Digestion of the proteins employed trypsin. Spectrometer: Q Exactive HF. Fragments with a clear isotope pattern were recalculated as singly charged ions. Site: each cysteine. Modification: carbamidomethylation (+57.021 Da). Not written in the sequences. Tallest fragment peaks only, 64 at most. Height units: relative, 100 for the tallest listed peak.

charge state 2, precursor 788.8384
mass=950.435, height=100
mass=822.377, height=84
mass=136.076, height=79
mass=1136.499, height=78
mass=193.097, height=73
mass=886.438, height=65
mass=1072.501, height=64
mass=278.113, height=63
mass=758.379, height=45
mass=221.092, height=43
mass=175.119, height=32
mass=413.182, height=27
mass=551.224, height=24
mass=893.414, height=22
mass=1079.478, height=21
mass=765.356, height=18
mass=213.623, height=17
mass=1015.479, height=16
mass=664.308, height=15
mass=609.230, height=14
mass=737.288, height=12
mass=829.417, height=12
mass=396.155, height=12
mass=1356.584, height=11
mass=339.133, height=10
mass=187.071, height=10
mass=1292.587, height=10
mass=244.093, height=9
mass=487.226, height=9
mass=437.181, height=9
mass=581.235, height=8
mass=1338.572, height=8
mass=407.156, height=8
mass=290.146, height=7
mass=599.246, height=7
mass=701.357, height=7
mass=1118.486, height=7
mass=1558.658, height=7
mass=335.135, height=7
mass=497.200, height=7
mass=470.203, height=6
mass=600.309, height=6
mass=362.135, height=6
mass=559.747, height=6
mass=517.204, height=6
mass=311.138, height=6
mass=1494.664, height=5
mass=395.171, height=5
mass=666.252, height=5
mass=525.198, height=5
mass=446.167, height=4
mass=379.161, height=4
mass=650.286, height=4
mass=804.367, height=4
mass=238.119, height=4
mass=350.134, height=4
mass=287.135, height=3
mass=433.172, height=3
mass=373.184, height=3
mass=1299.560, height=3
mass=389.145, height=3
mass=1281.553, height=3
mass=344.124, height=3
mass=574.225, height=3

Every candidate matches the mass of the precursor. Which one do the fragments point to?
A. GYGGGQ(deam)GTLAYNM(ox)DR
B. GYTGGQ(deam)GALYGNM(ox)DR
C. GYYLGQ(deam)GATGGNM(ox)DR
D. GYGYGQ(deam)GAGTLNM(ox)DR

The answer is D, GYGYGQ(deam)GAGTLNM(ox)DR. Ion matches (b and y): 10 for A, 7 for B, 6 for C and 16 for D.

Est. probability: 0.99
What each peak is: 136.08: imm(Y), 175.12: y1, 187.07: internal-GQ(deam), 193.10: a2, 221.09: b2, 244.09: internal-GQ(deam)G, 278.11: b3, 287.14: internal-GAGT, 290.15: y2, 350.13: internal-YGQ(deam), 373.18: y3-CH4SO, 407.16: internal-GYGQ(deam), 437.18: y3, 487.23: y4-CH4SO, 551.22: y4, 559.75: y11-H2O(2+), 600.31: y5-CH4SO, 609.23: b6-H2O, 650.29: y12(2+), 664.31: y5, 666.25: b7-H2O, 701.36: y6-CH4SO, 737.29: b8-H2O, 758.38: y7-CH4SO, 765.36: y6, 804.37: y7-H2O, 822.38: y7, 829.42: y8-CH4SO, 886.44: y9-CH4SO, 893.41: y8, 950.44: y9, 1015.48: y10-CH4SO, 1072.50: y11-CH4SO, 1079.48: y10, 1118.49: y11-H2O, 1136.50: y11, 1281.55: y12-H2O, 1292.59: y13-CH4SO, 1299.56: y12, 1338.57: y13-H2O, 1356.58: y13